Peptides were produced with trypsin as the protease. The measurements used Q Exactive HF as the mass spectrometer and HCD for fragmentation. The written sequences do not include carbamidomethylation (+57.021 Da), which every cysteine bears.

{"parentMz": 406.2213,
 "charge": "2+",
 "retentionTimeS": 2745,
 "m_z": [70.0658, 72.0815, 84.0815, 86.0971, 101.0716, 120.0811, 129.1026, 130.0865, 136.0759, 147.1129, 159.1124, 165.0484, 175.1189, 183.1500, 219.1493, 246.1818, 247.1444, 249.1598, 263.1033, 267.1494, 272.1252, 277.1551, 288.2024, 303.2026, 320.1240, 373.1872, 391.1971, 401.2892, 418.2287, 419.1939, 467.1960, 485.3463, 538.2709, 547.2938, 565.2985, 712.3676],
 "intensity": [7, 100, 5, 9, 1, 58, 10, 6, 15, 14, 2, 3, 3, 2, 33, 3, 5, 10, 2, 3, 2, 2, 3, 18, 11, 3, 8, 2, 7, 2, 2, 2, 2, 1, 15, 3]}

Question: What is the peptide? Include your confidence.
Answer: VFFDGVK
Match probability: 0.99
Alternative assignments: none

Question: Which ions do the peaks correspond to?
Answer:
y1 +K: 147.11
y2 +V: 246.18
y3 +G: 303.20
y4 +D: 418.23
y5 +F: 565.30
y6 +F: 712.37
b2 +VF: 247.14
y1-H2O: 129.10
y1-NH3: 130.09
y5-H2O: 547.29
a2: 219.15
int(FD): 263.10
int(DGV): 272.13
int(FDG): 320.12
int(FDGV): 419.19
int(FFDG): 467.20
immonium V: 72.08
immonium K-NH3: 84.08
immonium F: 120.08

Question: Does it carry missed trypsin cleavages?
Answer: Missed cleavages: none.

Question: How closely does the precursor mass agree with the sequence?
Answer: Calculated m/z 406.2211 implies an error of +0.6 ppm.

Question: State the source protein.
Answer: ANON-66Db protein (anon-66Db, P91617), residues 158 to 164; the same sequence is also encoded elsewhere (other genes: 1).